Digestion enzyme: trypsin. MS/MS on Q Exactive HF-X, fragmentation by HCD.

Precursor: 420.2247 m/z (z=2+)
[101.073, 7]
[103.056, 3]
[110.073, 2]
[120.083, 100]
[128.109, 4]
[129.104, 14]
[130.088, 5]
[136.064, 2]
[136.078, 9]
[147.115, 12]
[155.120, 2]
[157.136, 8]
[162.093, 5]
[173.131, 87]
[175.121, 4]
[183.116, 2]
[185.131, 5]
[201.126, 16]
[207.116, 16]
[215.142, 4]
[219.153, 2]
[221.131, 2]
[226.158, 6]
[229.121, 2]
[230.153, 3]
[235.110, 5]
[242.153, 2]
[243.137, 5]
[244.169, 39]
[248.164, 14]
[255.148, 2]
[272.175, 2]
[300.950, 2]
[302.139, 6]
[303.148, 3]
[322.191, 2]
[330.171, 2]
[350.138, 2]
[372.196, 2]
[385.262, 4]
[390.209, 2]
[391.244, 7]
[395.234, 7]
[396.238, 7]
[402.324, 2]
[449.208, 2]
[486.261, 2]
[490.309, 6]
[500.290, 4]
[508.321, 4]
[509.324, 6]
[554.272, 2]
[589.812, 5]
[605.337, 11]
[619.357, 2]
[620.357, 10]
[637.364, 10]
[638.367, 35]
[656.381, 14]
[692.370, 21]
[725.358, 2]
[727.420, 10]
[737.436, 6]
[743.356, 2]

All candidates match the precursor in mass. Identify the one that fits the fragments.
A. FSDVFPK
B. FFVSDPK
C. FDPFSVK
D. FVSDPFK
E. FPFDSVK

A
b and y ions matched: 8 for A, 3 for B, 2 for C, 3 for D and 2 for E.

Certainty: 99%
Fragment ions: 120.083 = imm. F, 129.104 = y1-H2O, 130.088 = y1-NH3, 147.115 = y1, 207.116 = a2, 226.158 = y2-H2O, 235.110 = b2, 244.169 = y2, 302.139 = internal SDV, 350.138 = b3, 449.208 = b4, 490.309 = y4, 605.337 = y5, 692.370 = y6
Likely interfering peptide: IAGVDIPR (2+, m/z 420.76): 175.121 = y1, 185.131 = b2, 242.153 = b3, 272.175 = y2, 385.262 = y3, 500.290 = y4, 656.381 = y6, 727.420 = y7